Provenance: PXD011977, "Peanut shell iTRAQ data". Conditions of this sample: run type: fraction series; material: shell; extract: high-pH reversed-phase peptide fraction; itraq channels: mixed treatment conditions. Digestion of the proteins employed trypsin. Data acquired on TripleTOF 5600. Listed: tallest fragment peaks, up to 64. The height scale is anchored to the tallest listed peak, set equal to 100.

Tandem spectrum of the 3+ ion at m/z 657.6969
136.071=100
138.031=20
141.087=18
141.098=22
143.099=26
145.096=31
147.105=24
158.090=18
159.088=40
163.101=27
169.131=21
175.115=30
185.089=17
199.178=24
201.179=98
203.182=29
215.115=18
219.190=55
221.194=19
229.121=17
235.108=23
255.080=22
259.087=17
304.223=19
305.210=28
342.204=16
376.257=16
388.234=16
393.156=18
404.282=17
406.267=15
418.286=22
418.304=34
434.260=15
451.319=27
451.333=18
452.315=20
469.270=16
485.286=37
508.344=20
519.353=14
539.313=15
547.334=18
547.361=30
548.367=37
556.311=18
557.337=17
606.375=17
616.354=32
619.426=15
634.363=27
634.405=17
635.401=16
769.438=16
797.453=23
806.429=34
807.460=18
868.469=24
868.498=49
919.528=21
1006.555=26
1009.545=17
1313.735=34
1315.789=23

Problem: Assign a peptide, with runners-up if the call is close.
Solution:
#1 (+304.21)-IESYAPSLSYAPVGGR (very high)

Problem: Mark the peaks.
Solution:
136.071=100 ?
138.031=20 ?
141.087=18 ?
141.098=22 ?
143.099=26 ?
145.096=31 ?
147.105=24 ?
158.090=18 y1-17
159.088=40 ?
163.101=27 ?
169.131=21 ?
175.115=30 ?
185.089=17 ?
199.178=24 ?
201.179=98 ?
203.182=29 ?
215.115=18 y2-17
219.190=55 ?
221.194=19 ?
229.121=17 ?
235.108=23 ?
255.080=22 ?
259.087=17 ?
304.223=19 ?
305.210=28 ?
342.204=16 ?
376.257=16 ?
388.234=16 y4
393.156=18 ?
404.282=17 ?
406.267=15 ?
418.286=22 ?
418.304=34 b1
434.260=15 ?
451.319=27 ?
451.333=18 ?
452.315=20 ?
469.270=16 ?
485.286=37 y5
508.344=20 ?
519.353=14 a2
539.313=15 ?
547.334=18 b2
547.361=30 ?
548.367=37 ?
556.311=18 y6
557.337=17 ?
606.375=17 a3
616.354=32 b3-18
619.426=15 ?
634.363=27 b3
634.405=17 ?
635.401=16 ?
769.438=16 ?
797.453=23 ?
806.429=34 y8
807.460=18 ?
868.469=24 b5
868.498=49 ?
919.528=21 ?
1006.555=26 ?
1009.545=17 ?
1313.735=34 ?
1315.789=23 ?

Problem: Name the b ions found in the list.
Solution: b1, b2, b3 and b5.

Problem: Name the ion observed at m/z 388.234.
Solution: Ion: y4. m/z: 388.234. Corresponds to the last 4 residues (VGGR), charge 1+.